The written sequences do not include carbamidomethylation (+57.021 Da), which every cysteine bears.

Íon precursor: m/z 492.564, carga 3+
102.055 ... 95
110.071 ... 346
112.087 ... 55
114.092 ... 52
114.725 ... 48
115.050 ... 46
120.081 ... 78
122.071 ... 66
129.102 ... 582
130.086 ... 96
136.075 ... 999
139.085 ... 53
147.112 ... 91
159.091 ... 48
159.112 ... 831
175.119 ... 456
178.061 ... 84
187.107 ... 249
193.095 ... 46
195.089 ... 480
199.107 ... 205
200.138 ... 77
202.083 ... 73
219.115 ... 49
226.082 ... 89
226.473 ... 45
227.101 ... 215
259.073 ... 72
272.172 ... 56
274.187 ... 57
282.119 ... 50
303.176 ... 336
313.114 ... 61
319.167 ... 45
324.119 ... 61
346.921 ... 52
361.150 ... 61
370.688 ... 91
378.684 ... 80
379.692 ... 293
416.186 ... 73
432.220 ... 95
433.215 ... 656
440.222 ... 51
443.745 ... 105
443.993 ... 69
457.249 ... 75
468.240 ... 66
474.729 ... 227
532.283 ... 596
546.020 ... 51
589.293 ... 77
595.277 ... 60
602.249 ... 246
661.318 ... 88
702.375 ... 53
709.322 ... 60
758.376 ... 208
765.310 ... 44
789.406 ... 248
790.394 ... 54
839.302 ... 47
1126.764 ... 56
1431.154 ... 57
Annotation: 159.11 a2+; 433.22 y4+; 532.28 y5+; 175.12 y1+; 379.69 y7++; 187.11 b2+; 758.38 y7+; 102.06 imm(E); 370.69 y7-H2O++; 661.32 y6+; 416.19 y4-NH3+; 112.09 imm(R-NH3)
Leading candidate: SVENSSNPEVGNSR
Conf.: 0.90
Other possibilities: n/a
PTMs: none
Molecular formula: C57H94N20O26
Intensity explained: 36%
Backbone bonds with an ion: 6 of 13
Measured neutral mass: 1474.670 Da
Order taken from the database: S1-V2, E3-N7, G11-S13

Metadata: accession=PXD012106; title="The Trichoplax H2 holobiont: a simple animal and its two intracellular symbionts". The sample derives from Trichoplax sp. H2. The proteins underwent trypsin digestion. Spectra from Q Exactive, fragmentation method HCD.